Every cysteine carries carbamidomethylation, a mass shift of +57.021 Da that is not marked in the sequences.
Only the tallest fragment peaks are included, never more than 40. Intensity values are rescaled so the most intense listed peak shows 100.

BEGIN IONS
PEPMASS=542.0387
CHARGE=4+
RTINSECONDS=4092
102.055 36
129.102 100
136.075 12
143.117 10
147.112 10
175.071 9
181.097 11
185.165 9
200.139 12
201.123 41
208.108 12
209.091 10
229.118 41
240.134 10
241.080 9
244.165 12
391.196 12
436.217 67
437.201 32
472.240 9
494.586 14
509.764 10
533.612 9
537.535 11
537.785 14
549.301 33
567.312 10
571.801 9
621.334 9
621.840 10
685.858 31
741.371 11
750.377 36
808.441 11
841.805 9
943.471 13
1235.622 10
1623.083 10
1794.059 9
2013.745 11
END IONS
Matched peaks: {"y1": 147.11, "y2": 244.17, "y8": 943.47, "y8++": 472.24, "y10++": 571.80, "y11++": 621.33, "y12++": 685.86, "y13++": 750.38, "y14+++": 533.61, "b5": 567.31, "y1-H2O": 129.10, "y13-H2O++": 741.37, "b2-H2O": 208.11, "b2-NH3": 209.09, "b4-H2O": 436.22, "b4-NH3": 437.20, "b5-H2O": 549.30, "parent-H2O++++": 537.54, "parent-NH3++++": 537.79, "AK internal": 200.14, "LD-CO internal": 201.12, "LD internal": 229.12, "imm. E": 102.06, "y11++ 13C": 621.84}
Matches:
* QPLDIVEEVAKPESEEKPK 0.90
Modifications: none; Calculated mass: 2164.1263 Da; Mass error: -0.3 ppm; Bonds covered: 8 of 18; Protein match: Bm6219, isoform e (Bm6219, A0A1I9G7T8); Neutral mass: 2164.126 Da

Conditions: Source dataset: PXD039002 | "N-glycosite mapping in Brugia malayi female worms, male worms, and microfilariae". Source organism: Brugia malayi. Worm lysis in SDS/DTT, FASP trypsin digestion, optional Fbs1-GYR N-glycopeptide enrichment, PNGase F deglycosylation in 18O water; nanoLC C18 (Aurora 25 cm) 180 min gradient, Q Exactive, top-10 stepped-energy HCD, technical triplicates. Conditions of this sample: material: whole worms; time: adult female; treatment: PNGase F deglycosylation in 18O water; extract: total tryptic peptides (no enrichment). The protease here was trypsin. Mass spectrometer Q Exactive, fragmentation HCD.